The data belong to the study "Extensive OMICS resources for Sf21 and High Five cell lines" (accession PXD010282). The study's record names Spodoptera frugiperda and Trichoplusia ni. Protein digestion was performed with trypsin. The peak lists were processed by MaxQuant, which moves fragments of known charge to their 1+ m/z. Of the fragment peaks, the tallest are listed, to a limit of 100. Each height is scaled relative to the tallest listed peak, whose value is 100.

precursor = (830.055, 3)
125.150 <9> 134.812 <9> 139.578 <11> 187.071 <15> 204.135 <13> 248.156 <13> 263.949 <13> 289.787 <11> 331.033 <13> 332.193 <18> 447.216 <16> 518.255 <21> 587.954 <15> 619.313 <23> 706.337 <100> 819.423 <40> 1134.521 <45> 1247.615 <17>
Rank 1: EGLESELHQELM(ox)EQLSTADQGK
Probability: 0.90
Other contenders: -
Modifications: oxidation on M12
Chemical formula: C102H166N28O42S
Matched intensity: 72%
Bond coverage: 8 of 21
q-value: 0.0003
Observed mass: 2487.143 Da
Identified fragments:
187.071,b2
204.135,y2
332.193,y3
447.216,y4
518.255,y5
619.313,y6
706.337,y7
819.423,y8
1134.521,b10-H2O